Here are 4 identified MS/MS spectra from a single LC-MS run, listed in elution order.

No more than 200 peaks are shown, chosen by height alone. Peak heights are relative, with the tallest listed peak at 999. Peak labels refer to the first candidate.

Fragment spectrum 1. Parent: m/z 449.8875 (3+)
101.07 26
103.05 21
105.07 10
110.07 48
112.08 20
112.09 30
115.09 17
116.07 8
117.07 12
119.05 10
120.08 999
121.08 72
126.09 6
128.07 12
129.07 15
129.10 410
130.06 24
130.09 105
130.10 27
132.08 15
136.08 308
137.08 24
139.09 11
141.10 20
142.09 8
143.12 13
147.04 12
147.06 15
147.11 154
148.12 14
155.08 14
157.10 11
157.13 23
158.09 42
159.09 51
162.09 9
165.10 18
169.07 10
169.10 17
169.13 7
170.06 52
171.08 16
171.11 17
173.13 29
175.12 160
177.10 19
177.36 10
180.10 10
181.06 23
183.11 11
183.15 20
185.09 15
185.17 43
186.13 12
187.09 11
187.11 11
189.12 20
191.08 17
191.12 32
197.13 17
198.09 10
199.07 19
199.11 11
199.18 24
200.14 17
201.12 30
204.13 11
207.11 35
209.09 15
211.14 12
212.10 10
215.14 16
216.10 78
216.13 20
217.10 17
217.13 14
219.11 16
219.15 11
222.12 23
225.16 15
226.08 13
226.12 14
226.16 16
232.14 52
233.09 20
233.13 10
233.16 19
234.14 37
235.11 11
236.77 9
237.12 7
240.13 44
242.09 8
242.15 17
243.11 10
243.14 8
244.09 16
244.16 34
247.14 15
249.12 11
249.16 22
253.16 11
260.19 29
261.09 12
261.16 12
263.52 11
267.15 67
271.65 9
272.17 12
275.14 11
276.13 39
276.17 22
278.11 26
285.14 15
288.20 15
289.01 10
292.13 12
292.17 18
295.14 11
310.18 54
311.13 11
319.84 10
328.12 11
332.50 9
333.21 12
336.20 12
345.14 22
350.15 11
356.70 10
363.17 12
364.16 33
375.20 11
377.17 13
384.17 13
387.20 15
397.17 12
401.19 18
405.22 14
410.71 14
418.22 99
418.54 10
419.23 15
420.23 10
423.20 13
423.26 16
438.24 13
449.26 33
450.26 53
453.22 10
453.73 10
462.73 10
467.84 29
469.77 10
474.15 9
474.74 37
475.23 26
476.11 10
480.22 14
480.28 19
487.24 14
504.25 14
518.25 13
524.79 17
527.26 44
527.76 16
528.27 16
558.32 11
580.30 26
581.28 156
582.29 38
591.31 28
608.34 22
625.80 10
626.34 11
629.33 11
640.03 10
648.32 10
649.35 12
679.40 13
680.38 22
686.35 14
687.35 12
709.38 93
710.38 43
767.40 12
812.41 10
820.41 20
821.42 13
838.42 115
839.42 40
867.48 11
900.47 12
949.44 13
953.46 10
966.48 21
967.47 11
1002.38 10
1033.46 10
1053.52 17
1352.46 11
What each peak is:
- y1+, 175.12
- y2+, 232.14
- y3+, 418.22
- y4+, 581.28
- y5+, 709.38
- y6+, 838.42
- y7+, 966.48
- y8++, 527.26
- b2+, 295.14
- y1-NH3+, 158.09
- y3-NH3+, 401.19
- y6-H2O+, 820.41
- y6-H2O++, 410.71
- y7-NH3+, 949.44
- y7-H2O++, 474.74
- y8-H2O++, 518.25
- b3-H2O+, 364.16
- a2+, 267.15
- internal-SQ-H2O, 198.09
- internal-FS-CO, 207.11
- internal-SQ, 216.10
- internal-FS-H2O, 217.10
- internal-FS, 235.11
- internal-KY, 292.17
- internal-SQE, 345.14
- imm(Q), 101.07
- imm(R-NH3), 112.09
- imm(F), 120.08
- imm(Y), 136.08
- imm(W), 159.09
- imm(F) 13C, 121.08
- imm(Y) 13C, 137.08
- y3+ 13C, 419.23
- y7-H2O++ 13C, 475.23
- y8++ 13C, 527.76
- y4+ 13C, 582.29
- y5+ 13C, 710.38
- y6-H2O+ 13C, 821.42
- y6+ 13C, 839.42
Interpretation: FFSQEKYWGR - 0.99
Mass error: -0.1 ppm | Observed mass: 1346.641 Da

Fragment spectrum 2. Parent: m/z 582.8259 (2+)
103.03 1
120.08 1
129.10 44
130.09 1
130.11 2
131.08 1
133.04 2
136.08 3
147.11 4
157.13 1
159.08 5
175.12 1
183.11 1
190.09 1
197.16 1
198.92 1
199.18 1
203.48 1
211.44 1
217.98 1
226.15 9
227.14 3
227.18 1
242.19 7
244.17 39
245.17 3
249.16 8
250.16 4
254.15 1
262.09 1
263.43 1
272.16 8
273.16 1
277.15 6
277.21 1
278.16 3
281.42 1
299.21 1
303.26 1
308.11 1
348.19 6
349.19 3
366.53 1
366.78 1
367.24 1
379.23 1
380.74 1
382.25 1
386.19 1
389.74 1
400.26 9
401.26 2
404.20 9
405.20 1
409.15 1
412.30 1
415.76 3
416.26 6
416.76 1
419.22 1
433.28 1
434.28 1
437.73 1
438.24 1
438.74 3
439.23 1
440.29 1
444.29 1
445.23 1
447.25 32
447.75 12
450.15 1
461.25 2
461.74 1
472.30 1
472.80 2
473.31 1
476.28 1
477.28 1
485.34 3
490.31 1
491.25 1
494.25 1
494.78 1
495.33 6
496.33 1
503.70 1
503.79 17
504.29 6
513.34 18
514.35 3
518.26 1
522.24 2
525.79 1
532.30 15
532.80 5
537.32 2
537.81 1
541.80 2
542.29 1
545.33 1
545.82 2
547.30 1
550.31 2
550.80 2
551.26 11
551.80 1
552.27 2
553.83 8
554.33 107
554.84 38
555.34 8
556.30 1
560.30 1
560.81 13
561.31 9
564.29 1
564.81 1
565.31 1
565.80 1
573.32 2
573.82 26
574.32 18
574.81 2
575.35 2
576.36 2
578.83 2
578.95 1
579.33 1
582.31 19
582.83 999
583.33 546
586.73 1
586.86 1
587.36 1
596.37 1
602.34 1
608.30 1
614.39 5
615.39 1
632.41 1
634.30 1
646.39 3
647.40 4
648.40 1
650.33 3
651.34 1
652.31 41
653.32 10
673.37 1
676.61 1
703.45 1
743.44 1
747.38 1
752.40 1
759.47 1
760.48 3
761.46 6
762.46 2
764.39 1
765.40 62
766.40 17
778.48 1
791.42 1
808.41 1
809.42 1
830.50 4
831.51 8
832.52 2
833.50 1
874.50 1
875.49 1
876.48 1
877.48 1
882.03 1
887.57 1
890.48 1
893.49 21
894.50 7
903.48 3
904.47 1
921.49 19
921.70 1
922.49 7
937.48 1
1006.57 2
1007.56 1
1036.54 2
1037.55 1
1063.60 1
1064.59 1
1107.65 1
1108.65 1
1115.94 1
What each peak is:
- y1+, 147.11
- y2+, 244.17
- y3+, 404.20
- y4+, 551.26
- y5+, 652.31
- y6+, 765.40
- y7+, 893.49
- y7++, 447.25
- y8+, 1006.57
- y8++, 503.79
- y9+, 1063.60
- y9++, 532.30
- b2+, 159.08
- b3+, 272.16
- b4+, 400.26
- b5+, 513.34
- b6+, 614.39
- b7+, 761.46
- b8+, 921.49
- b8++, 461.25
- y1-H2O+, 129.10
- y1-NH3+, 130.09
- y2-H2O+, 226.15
- y2-NH3+, 227.14
- y3-H2O+, 386.19
- y5-H2O+, 634.30
- y6-H2O+, 747.38
- y7-H2O++, 438.24
- y7-NH3++, 438.74
- y8-H2O++, 494.78
- b3-H2O+, 254.15
- b4-H2O+, 382.25
- b5-H2O+, 495.33
- b6-H2O+, 596.37
- b7-H2O+, 743.44
- b8-H2O+, 903.48
- b8-NH3+, 904.47
- a2+, 131.08
- a5+, 485.34
- precursor-H2O++, 573.82
- precursor++, 582.83
- internal-LK, 242.19
- internal-GLK, 299.21
- internal-FC[+57.0215], 308.11
- internal-TFC[+57.0215], 409.15
- internal-KLTF, 490.31
- internal-LTFC[+57.0215], 522.24
- imm(F), 120.08
- imm(C(cam)), 133.04
- y1-H2O+ 13C, 130.11
- y2+ 13C, 245.17
- b3+ 13C, 273.16
- b4+ 13C, 401.26
- y3+ 13C, 405.20
- y7++ 13C, 447.75
- y8++ 13C, 504.29
- b5+ 13C, 514.35
- y9++ 13C, 532.80
- y4+ 13C, 552.27
- precursor-H2O++ 13C, 574.32
- precursor++ 13C, 583.33
- b6+ 13C, 615.39
- y5+ 13C, 653.32
- b7+ 13C, 762.46
- y6+ 13C, 766.40
- y7+ 13C, 894.50
- b8+ 13C, 922.49
- y8+ 13C, 1007.56
Interpretation: TGLKLTFC[+57.0215]PK - 0.99
Mass error: -0.0 ppm | Observed mass: 1163.637 Da

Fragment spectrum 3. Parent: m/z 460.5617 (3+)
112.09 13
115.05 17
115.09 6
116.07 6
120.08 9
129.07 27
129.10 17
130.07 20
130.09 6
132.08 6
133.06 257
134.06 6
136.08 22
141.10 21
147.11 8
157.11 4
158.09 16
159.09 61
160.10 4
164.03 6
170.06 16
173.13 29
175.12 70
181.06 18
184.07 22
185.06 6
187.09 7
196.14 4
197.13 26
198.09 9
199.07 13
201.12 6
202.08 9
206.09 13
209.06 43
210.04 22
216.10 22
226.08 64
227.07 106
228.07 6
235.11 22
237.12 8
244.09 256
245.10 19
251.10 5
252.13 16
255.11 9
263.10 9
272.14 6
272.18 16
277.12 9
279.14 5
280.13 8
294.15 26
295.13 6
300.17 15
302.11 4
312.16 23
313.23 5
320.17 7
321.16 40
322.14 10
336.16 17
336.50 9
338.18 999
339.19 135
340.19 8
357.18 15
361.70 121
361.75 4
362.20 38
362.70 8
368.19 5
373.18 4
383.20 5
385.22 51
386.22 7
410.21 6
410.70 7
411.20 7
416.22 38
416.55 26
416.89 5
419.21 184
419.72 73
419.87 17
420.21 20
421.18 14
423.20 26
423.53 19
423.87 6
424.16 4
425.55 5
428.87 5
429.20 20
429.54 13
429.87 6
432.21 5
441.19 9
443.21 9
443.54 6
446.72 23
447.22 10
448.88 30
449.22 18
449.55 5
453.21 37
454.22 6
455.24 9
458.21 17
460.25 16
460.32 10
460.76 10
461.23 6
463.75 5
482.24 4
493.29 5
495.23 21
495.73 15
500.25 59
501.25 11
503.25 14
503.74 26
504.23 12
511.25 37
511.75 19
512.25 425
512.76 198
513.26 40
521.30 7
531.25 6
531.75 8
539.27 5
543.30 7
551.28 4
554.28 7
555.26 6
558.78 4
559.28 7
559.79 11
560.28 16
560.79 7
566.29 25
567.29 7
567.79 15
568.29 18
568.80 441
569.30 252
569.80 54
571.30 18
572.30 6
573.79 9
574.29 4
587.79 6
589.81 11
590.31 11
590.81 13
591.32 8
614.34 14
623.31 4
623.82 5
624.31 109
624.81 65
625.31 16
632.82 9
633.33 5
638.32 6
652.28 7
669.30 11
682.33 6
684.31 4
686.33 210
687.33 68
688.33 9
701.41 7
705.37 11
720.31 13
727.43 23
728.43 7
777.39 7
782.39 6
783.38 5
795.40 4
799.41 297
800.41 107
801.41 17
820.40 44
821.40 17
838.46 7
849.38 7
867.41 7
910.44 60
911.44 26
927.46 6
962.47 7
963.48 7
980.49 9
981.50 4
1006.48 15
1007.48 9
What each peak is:
- y1+, 175.12
- y2+, 338.18
- y3+, 453.21
- y4+, 566.29
- y5++, 361.70
- y6++, 419.21
- y7++, 512.25
- y8++, 568.80
- y9++, 632.82
- b2+, 244.09
- b3+, 357.18
- b7+, 927.46
- y1-H2O+, 157.11
- y1-NH3+, 158.09
- y2-H2O+, 320.17
- y2-NH3+, 321.16
- y5-NH3+, 705.37
- y6-NH3+, 820.40
- y6-H2O++, 410.21
- y6-NH3++, 410.70
- y7-NH3+, 1006.48
- y7-H2O++, 503.25
- y7-NH3++, 503.74
- y8-H2O++, 559.79
- y8-NH3++, 560.28
- y9-H2O++, 623.82
- y9-NH3++, 624.31
- b2-H2O+, 226.08
- b2-NH3+, 227.07
- b7-NH3+, 910.44
- b7-H2O++, 455.24
- a2+, 216.10
- internal-DR, 272.14
- internal-LW-CO, 272.18
- internal-LW, 300.17
- internal-WD, 302.11
- internal-DRI, 385.22
- internal-WDR, 458.21
- internal-DRID, 500.25
- internal-LWDR, 571.30
- imm(R-NH3), 112.09
- imm(Y), 136.08
- imm(W), 159.09
- imm(W) 13C, 160.10
- b2-NH3+ 13C, 228.07
- b2+ 13C, 245.10
- y2+ 13C, 339.19
- y2+ 13C2, 340.19
- y5++ 13C, 362.20
- y5++ 13C2, 362.70
- internal-DRI 13C, 386.22
- y6-NH3++ 13C, 411.20
- y6++ 13C, 419.72
- y3+ 13C, 454.22
- internal-DRID 13C, 501.25
- y7++ 13C, 512.76
- y7++ 13C2, 513.26
- y8-NH3++ 13C, 560.79
- y4+ 13C, 567.29
- y8++ 13C, 569.30
- y8++ 13C2, 569.80
- internal-LWDR 13C, 572.30
- y9-NH3++ 13C, 624.81
- y9-NH3++ 13C2, 625.31
- y6-NH3+ 13C, 821.40
- b7-NH3+ 13C, 911.44
- y7-NH3+ 13C, 1007.48
Interpretation: DQLWDRIDYR - 0.99
Mass error: +0.2 ppm | Observed mass: 1378.663 Da

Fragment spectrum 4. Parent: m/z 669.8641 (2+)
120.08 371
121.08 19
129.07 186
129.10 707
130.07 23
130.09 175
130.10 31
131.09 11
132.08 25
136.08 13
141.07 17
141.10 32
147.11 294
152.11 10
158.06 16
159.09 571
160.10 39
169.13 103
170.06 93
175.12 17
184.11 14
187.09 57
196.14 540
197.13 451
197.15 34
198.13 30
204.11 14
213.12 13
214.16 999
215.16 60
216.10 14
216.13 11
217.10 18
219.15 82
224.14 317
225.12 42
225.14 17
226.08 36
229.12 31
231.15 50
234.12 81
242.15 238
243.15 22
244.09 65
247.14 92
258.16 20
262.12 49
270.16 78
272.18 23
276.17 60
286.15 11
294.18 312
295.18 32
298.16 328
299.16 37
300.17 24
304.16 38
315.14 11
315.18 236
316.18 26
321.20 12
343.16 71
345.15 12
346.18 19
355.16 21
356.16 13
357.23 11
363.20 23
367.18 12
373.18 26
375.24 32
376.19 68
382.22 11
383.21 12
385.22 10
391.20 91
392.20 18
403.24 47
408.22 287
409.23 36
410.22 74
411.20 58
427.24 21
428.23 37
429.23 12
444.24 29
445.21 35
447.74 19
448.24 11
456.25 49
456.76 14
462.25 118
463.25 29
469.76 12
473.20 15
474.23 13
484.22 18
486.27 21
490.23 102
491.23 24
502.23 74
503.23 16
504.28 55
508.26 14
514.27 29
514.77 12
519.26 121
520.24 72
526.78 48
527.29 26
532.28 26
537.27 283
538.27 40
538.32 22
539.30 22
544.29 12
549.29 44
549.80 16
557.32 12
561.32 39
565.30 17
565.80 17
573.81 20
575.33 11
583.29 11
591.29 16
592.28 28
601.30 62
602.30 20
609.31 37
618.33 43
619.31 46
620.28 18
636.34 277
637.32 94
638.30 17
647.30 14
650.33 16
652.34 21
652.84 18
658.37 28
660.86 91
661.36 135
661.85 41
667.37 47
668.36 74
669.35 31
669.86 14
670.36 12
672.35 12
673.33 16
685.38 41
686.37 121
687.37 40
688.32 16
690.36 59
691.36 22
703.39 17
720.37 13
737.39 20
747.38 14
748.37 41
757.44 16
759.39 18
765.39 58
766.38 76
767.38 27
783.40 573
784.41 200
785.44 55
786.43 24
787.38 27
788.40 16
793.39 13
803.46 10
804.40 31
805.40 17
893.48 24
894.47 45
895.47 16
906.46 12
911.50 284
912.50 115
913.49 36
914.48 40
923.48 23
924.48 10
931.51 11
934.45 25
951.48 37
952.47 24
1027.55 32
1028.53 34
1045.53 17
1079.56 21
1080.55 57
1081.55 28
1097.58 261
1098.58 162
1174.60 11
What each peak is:
- y1+, 147.11
- y2+, 294.18
- y3+, 408.22
- y4+, 537.27
- y5+, 636.34
- y6+, 783.40
- y6++, 392.20
- y7+, 911.50
- y7++, 456.25
- y8+, 1097.58
- y8++, 549.29
- b2+, 242.15
- b3+, 428.23
- b5+, 703.39
- b7+, 931.51
- y1-H2O+, 129.10
- y1-NH3+, 130.09
- y2-H2O+, 276.17
- y4-H2O+, 519.26
- y4-NH3+, 520.24
- y5-H2O+, 618.33
- y5-NH3+, 619.31
- y6-H2O+, 765.39
- y6-NH3+, 766.38
- y7-NH3+, 894.47
- y7-NH3++, 447.74
- y8-H2O+, 1079.56
- y8-NH3+, 1080.55
- b2-H2O+, 224.14
- b2-NH3+, 225.12
- b3-H2O+, 410.22
- b3-NH3+, 411.20
- b4-H2O+, 538.32
- b4-NH3+, 539.30
- b5-H2O+, 685.38
- b5-NH3+, 686.37
- b6-NH3+, 785.44
- b7-H2O+, 913.49
- b7-NH3+, 914.48
- b8-NH3+, 1028.53
- b8-H2O++, 514.27
- b9-H2O+, 1174.60
- a2+, 214.16
- precursor-H2O++, 660.86
- precursor-NH3++, 661.36
- precursor++, 669.86
- internal-EN-CO, 216.10
- internal-FV-CO, 219.15
- internal-EN-H2O, 226.08
- internal-VE, 229.12
- internal-NF-CO, 234.12
- internal-EN, 244.09
- internal-FV, 247.14
- internal-NF, 262.12
- internal-IW-CO, 272.18
- internal-IW, 300.17
- internal-WK, 315.18
- internal-VEN, 343.16
- internal-KFV, 375.24
- internal-FVE, 376.19
- internal-WKF, 462.25
- internal-FVEN, 490.23
- internal-KFVE, 504.28
- internal-WKFV, 561.32
- internal-IWKF, 575.33
- imm(F), 120.08
- imm(W), 159.09
- imm(F) 13C, 121.08
- y1-H2O+ 13C, 130.10
- y1-NH3+ 13C, 131.09
- imm(W) 13C, 160.10
- a2+ 13C, 215.16
- b2-H2O+ 13C, 225.14
- b2+ 13C, 243.15
- y2+ 13C, 295.18
- internal-WK 13C, 316.18
- b3+ 13C, 429.23
- y7-NH3++ 13C, 448.24
- y7++ 13C, 456.76
- internal-WKF 13C, 463.25
- internal-FVEN 13C, 491.23
- b8-H2O++ 13C, 514.77
- y4+ 13C, 538.27
- y8++ 13C, 549.80
- precursor++ 13C, 670.36
- b5-NH3+ 13C, 687.37
- y6-NH3+ 13C, 767.38
- y6+ 13C, 784.41
- y7+ 13C, 912.50
- y8+ 13C, 1098.58
Interpretation: QIWKFVENFK - 0.99
Mass error: +0.3 ppm | Observed mass: 1337.714 Da

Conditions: Conditions of this sample: run type: standard. Fragmented by HCD. Source: synthetic peptides.